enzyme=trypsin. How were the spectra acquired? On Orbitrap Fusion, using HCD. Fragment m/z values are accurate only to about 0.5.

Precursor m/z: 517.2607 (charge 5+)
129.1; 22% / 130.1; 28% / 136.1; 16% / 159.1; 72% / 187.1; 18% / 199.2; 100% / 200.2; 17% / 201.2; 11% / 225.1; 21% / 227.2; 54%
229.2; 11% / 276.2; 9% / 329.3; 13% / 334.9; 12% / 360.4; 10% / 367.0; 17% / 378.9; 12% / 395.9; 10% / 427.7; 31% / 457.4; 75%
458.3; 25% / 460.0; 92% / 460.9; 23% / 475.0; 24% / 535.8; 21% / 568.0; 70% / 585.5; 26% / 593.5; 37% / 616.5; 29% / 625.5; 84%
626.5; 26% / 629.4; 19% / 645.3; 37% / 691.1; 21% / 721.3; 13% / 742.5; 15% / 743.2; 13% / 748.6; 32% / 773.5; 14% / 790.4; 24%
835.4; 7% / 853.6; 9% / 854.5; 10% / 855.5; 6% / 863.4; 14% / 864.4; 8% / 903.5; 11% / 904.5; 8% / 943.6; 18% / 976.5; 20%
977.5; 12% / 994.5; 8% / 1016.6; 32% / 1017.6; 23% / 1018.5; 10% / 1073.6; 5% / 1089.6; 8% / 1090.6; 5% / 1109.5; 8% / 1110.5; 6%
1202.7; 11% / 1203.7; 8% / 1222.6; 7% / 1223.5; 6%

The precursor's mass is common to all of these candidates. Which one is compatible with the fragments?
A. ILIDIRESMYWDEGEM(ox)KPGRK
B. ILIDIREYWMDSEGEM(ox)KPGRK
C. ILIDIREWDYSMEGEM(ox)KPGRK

Answer: B
Number of matched b and y ions: 11 for A, 17 for B and 11 for C.

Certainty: 99%
Identified fragments: 129.1 -> y1-H2O | 130.1 -> y1-NH3 | 136.1 -> Y immonium | 159.1 -> W immonium | 199.2 -> a2 | 227.2 -> b2 | 229.2 -> y4(2+) | 360.4 -> y3 | 367.0 -> y6(2+) | 378.9 -> y10(3+) | 427.7 -> b7(2+) | 457.4 -> y4 | 458.3 -> y4 13C | 460.0 -> y8(2+) | 568.0 -> y10(2+) | 585.5 -> y5 | 616.5 -> y11-H2O(2+) | 625.5 -> y11(2+) | 691.1 -> y12(2+) | 748.6 -> y18(3+) | 835.4 -> b7-H2O | 853.6 -> b7 | 1016.6 -> b8 | 1017.6 -> b8 13C | 1202.7 -> b9 | 1203.7 -> b9 13C